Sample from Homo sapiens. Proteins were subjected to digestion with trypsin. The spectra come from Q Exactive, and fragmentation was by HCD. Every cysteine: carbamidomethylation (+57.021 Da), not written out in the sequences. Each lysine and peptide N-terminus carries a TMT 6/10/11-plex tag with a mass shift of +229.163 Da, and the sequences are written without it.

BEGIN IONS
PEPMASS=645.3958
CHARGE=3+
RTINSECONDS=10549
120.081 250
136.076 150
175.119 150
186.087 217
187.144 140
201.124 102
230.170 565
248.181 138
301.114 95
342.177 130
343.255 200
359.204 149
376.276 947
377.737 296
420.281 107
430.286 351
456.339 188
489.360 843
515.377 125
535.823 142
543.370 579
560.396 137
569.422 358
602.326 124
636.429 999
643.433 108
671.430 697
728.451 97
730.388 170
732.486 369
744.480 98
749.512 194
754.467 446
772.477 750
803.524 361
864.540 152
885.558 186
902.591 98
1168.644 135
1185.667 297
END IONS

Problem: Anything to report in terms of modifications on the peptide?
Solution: Negative.

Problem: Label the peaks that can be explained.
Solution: 376.276: y1 | 489.360: y2 | 636.429: y3 | 749.512: y4 | 864.540: y5 | 343.255: b1 | 430.286: b2 | 543.370: b3 | 671.430: b4 | 772.477: b5 | 885.558: b6 | 1185.667: b9 | 732.486: y4-NH3 | 754.467: b5-H2O | 1168.644: b9-NH3 | 515.377: a3 | 643.433: a4 | 744.480: a5 | 186.087: NA internal | 201.124: SL internal | 301.114: NAD internal | 120.081: imm(F) | 230.170: whole tag

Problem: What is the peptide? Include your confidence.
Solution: LSLQTLNADIFLK
Match probability: 0.99

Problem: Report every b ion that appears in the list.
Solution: b1, b2, b3, b4, b5, b6 and b9.

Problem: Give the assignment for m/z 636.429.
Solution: The ion y3 gives the peak at m/z 636.429; it corresponds to the last 3 residues (FLK), charge 1+.

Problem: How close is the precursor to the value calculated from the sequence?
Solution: Taking 645.3957 as the calculated m/z, the error equals +0.1 ppm.